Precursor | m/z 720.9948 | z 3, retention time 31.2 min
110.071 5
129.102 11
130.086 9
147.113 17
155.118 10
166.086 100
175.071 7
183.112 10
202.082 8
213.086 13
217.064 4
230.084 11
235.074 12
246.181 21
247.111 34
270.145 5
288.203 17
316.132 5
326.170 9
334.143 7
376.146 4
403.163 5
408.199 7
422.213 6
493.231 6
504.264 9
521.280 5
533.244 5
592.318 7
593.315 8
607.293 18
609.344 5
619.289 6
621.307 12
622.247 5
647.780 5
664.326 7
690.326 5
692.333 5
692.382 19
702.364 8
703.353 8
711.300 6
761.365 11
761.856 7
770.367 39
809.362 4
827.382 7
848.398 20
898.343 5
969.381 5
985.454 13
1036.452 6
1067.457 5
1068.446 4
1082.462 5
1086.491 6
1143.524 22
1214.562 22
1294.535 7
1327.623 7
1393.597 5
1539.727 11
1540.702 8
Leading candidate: VM[+15.9949]SSSNPDLAGTHSAADEEVK (0.99)
Organism: Homo sapiens
Interpreted peaks:
ion	m/z
y1	147.113
y2	246.181
y4	504.264
y5	619.289
y6	690.326
y7	761.365
y8	848.398
y9	985.454
y9++	493.231
y11	1143.524
y12	1214.562
y13++	664.326
y15	1539.727
y15++	770.367
y16++	827.382
b2	247.111
b3	334.143
b6	622.247
y1-H2O	129.102
y1-NH3	130.086
y15-NH3++	761.856
b2-CH4SO	183.112
b3-CH4SO	270.145
b3-H2O	316.132
b4-H2O	403.163
SS internal	175.071
SN internal	202.082
PD internal	213.086
M[+15.9949]S-H2O internal	217.064
M[+15.9949]S internal	235.074
PDL internal	326.170
SSSN internal	376.146
immonium H	110.071

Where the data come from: The sample analysed here came from Homo sapiens. Sample conditions: clinical group: histologically normal; time: adult; material: B cells; extract: basic reversed-phase peptide fractionation; method: basic reversed-phase fractionation, LTQ Orbitrap Elite; fraction: 21. The proteins were cleaved with trypsin. Ion dissociation was performed by HCD.